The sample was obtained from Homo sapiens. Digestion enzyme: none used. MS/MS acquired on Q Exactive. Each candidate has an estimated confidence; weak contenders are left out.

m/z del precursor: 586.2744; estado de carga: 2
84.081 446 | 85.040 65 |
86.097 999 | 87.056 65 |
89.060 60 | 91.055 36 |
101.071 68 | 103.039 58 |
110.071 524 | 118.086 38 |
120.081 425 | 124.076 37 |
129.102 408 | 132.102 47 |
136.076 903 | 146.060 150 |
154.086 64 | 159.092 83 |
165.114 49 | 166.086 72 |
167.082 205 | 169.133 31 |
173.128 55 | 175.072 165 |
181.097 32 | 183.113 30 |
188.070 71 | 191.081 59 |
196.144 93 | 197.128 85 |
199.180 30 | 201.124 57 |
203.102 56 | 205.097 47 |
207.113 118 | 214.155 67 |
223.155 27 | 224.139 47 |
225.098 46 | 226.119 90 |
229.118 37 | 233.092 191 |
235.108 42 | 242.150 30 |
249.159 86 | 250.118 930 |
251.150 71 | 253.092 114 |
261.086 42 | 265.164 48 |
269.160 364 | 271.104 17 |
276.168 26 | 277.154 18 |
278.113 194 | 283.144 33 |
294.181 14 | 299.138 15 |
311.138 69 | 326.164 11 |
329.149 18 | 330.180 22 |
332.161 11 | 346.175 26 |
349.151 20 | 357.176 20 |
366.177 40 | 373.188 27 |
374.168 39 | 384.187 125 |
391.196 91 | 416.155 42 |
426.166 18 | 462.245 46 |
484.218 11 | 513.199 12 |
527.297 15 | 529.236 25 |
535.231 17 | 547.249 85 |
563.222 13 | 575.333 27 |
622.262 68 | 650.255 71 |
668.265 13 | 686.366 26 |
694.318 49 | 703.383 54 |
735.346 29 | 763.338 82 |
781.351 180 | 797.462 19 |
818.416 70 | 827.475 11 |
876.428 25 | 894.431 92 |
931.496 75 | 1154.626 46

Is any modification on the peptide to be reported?
Negative.

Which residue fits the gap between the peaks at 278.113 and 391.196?
The spacing comes out at 113.083. That corresponds to leucine or isoleucine (L/I), residue mass 113.084.

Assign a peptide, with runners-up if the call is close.
- NYISFYDHL - confident

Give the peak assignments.
immonium L/I at 86.097, a1 at 87.056, immonium H at 110.071, immonium F at 120.081, y1 at 132.102, immonium Y at 136.076, IS-CO internal at 173.128, IS-H2O internal at 183.113, IS internal at 201.124, SF-CO internal at 207.113, DH-CO internal at 225.098, SF internal at 235.108, YI-CO internal at 249.159, a2 at 250.118, y2-H2O at 251.150, DH internal at 253.092, b2-NH3 at 261.086, y2 at 269.160, YI internal at 277.154, b2 at 278.113, FY-CO internal at 283.144, FY internal at 311.138, y3-H2O at 366.177, b3-H2O at 373.188, b3-NH3 at 374.168, y3 at 384.187, b3 at 391.196, YDH internal at 416.155, FYD internal at 426.166, SFYD internal at 513.199, y4-H2O at 529.236, y4 at 547.249, FYDH internal at 563.222, y5 at 694.318, y6-H2O at 763.338, y6 at 781.351, y7-H2O at 876.428, y7 at 894.431

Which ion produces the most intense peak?
You are looking at immonium L/I at m/z 86.097, which corresponds to the immonium ion of leucine or isoleucine.